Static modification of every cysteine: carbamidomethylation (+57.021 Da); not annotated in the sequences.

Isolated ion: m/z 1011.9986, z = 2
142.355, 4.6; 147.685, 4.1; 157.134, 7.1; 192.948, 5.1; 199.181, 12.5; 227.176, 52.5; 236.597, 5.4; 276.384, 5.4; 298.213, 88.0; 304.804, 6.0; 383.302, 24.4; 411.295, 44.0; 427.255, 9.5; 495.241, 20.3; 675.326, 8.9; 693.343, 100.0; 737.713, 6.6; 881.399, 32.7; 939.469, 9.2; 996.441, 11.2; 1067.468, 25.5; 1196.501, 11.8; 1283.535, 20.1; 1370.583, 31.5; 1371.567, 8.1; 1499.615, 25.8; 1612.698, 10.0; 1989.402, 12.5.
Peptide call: LLAIIESSEADGMPTSSSSK (confidence 99%)
Mods: none
Calculated mass: 2021.9827 Da
Error: -0.0 ppm
Matched intensity: 88%
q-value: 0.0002
Protein match: Tudor domain-containing protein 7 (LOC113496904, A0A7E5VUS5)
Location: 335-354
Taxon: Trichoplusia ni
Neutral mass: 2021.983 Da
Residues the ladder does not order: G12-M13, P14-T15, S16-K20
Peak labels: [(693.343, "y7"), (298.213, "b3"), (227.176, "b2"), (411.295, "b4"), (881.399, "y9"), (1370.583, "y14"), (1499.615, "y15"), (1067.468, "y11"), (383.302, "a4"), (495.241, "y5"), (1283.535, "y13"), (199.181, "a2"), (1196.501, "y12"), (996.441, "y10"), (1612.698, "y16"), (427.255, "int AIIE"), (675.326, "y7-H2O")]

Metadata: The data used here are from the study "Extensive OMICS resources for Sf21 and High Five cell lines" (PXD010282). The study's record names Spodoptera frugiperda and Trichoplusia ni. The sample: strain: High Five; material: cells; extract: tryptic peptides, high pH reversed-phase prefractionated; method: MaxQuant Andromeda peak list, HCD FTMS. Cleaved with trypsin. The software merged each recognised isotope cluster into one peak at charge 1.